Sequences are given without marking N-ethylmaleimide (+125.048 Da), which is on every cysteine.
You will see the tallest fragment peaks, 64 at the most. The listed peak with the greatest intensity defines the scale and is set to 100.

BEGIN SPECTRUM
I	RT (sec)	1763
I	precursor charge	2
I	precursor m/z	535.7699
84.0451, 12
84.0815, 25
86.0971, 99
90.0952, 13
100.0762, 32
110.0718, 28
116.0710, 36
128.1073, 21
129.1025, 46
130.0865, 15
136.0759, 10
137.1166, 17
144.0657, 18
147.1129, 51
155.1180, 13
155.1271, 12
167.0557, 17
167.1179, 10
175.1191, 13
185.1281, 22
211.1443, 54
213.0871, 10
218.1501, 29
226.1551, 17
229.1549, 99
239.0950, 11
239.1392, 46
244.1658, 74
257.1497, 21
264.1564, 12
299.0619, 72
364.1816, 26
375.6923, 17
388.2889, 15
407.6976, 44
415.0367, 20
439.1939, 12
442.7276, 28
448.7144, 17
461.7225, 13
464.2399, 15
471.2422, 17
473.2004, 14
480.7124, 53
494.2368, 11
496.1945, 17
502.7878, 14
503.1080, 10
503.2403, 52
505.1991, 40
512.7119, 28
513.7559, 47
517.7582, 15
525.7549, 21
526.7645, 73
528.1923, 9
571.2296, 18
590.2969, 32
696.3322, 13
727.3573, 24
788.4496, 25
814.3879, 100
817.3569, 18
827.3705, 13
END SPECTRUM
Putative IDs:
1. (+42.01)-TLSHSQMPK (probable, 85%)
Calculated monoisotopic mass: 1069.5226 Da
Precursor mass error: +2.4 ppm
Share of listed intensity explained: 51%
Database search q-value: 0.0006
Measured neutral mass: 1069.525 Da
Order taken from the database: S5-Q6
Assignments: [(814.3879, "y7"), (86.0971, "imm. L/I"), (229.1549, "a2"), (244.1658, "y2"), (526.7645, "precursor-H2O(2+)"), (147.1129, "y1"), (239.1392, "b2-H2O"), (129.1025, "y1-H2O"), (407.6976, "y7(2+)"), (116.0710, "a1"), (590.2969, "y5"), (110.0718, "imm. H"), (364.1816, "y6(2+)"), (84.0815, "imm. K-NH3"), (727.3573, "y6"), (257.1497, "b2"), (144.0657, "b1"), (226.1551, "y2-H2O"), (130.0865, "y1-NH3"), (464.2399, "y8(2+)"), (827.3705, "b7"), (696.3322, "b6"), (84.0451, "imm. Q-NH3")]

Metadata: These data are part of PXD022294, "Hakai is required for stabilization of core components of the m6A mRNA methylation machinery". Sample organism: Drosophila melanogaster. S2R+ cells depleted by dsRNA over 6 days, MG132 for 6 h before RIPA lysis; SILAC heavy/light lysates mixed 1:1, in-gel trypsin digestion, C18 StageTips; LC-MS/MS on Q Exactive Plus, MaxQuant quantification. Proteolytic enzyme: trypsin. Instrument and fragmentation method: Q Exactive Plus, HCD.